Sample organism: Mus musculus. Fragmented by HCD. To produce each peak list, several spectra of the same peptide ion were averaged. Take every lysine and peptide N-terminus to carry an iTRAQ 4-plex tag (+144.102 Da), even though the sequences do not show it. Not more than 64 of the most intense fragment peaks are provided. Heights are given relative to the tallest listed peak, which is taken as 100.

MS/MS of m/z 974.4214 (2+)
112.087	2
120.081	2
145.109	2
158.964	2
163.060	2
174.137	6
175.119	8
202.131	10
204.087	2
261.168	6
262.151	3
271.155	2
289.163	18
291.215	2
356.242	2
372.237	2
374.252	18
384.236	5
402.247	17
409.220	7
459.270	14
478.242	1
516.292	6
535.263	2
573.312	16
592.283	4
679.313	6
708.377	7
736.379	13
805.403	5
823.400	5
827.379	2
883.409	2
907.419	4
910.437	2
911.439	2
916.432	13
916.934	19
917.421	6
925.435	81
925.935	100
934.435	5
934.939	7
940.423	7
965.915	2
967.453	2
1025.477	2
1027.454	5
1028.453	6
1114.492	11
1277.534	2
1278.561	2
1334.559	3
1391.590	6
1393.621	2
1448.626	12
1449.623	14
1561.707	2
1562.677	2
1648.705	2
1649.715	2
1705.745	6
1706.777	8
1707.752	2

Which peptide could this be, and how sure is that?
1. GSLGGGYSSGGFSGGS(+79.97)FSR [98%]

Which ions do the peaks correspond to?
925.94 -> precursor-H3PO4++ isotope, 925.44 -> precursor-H3PO4++, 289.16 -> b2, 374.25 -> a3, 402.25 -> b3, 573.31 -> b6, 1449.62 -> y16-H3PO4 isotope, 459.27 -> b4, 736.38 -> b7, 1448.63 -> y16-H3PO4, 1114.49 -> y12-H3PO4, 202.13 -> b1, 175.12 -> y1, 708.38 -> a7, 940.42 -> y10-H3PO4, 409.22 -> y3, 174.14 -> a1, 1391.59 -> y15-H3PO4, 516.29 -> b5, 679.31 -> y7-H3PO4, 261.17 -> a2, 1028.45 -> y11-H3PO4 isotope, 823.40 -> b8, 805.40 -> b8-H2O, 384.24 -> b3-H2O, 1027.45 -> y11-H3PO4, 592.28 -> y6-H3PO4, 262.15 -> y2, 883.41 -> y9-H3PO4, 145.11 -> tag ion, 967.45 -> b10, 535.26 -> y5-H3PO4, 965.92 -> precursor-NH3++, 112.09 -> Imm-R-NH3, 911.44 -> b9 isotope, 271.16 -> b2-H2O, 1561.71 -> y17-H3PO4, 910.44 -> b9, 120.08 -> Imm-F, 478.24 -> y4-H3PO4

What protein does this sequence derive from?
Keratin, type I cytoskeletal 10 (Krt10, P02535), residues 33 to 51.

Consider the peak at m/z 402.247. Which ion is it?
The signal at m/z 402.247 corresponds to b3, namely the first 3 residues (GSL), charge 1+.

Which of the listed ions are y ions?
y1, y2 and y3.